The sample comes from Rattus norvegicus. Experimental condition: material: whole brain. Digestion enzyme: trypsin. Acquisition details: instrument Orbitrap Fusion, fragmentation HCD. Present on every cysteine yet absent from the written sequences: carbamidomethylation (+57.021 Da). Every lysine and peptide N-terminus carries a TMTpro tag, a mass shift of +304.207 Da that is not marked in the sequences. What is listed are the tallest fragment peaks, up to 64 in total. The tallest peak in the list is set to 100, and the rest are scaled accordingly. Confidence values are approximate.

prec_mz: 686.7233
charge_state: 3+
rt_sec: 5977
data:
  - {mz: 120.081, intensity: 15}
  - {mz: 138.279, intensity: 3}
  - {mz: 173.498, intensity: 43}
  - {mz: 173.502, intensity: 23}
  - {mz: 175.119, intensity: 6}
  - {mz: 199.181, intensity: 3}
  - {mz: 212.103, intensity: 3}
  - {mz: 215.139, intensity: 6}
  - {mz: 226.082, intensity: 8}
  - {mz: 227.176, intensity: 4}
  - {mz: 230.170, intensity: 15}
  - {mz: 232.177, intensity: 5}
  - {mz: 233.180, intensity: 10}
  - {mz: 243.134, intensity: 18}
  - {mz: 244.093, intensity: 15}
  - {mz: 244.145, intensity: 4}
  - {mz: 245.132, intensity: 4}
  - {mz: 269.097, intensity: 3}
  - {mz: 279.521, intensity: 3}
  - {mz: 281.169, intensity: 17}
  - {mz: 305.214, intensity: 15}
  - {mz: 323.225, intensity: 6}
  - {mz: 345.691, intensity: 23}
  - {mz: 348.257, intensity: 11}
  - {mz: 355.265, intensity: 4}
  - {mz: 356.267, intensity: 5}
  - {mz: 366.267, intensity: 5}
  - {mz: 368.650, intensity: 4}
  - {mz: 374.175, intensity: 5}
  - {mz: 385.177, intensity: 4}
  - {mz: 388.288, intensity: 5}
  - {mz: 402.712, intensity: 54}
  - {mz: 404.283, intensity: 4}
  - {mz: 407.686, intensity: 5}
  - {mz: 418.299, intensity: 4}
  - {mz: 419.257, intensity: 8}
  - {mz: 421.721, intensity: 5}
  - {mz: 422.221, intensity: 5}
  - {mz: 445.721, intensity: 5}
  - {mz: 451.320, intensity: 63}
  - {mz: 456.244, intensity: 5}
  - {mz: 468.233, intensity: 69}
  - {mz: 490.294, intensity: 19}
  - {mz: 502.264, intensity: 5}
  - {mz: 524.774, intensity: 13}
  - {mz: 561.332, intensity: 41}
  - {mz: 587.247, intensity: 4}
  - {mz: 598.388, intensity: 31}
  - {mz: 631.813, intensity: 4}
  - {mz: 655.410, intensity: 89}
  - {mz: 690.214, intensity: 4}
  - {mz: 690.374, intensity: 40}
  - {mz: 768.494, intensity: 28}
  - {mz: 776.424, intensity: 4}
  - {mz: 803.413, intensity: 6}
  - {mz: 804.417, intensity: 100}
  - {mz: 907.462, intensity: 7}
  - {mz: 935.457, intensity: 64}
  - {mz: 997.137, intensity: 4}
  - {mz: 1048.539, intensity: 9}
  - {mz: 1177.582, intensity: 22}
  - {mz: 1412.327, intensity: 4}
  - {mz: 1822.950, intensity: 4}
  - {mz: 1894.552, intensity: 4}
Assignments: 451.320: y_1 +K; 598.388: y_2 +F; 655.410: y_3 +G; 768.494: y_4 +L; 419.257: b_1 +N; 490.294: b_2 +A; 561.332: b_3 +A; 690.374: b_4 +E; 804.417: b_5 +N; 935.457: b_6 +M; 1048.539: b_7 +L; 1177.582: b_8 +E; 776.424: y_11-NH3++; 907.462: a_6; 199.181: int IL-CO; 215.139: int LE-CO; 226.082: int EN-H2O; 227.176: int IL; 243.134: int LE; 244.093: int EN; 245.132: int ML; 374.175: int MLE; 120.081: imm. F; 305.214: tag ion
First choice: NAAENMLEILGFK (prob. 99%)
Modifications: only the fixed ones
Monoisotopic mass: 2057.1476 Da
Share of listed intensity explained: 60%
Bond coverage: 12 of 12
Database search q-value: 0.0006
Source protein: Double-stranded RNA-binding protein Staufen homolog 1 (Stau1, Q66HP4)
Precursor neutral mass: 2057.148 Da
Order not fixed by the main ion series: none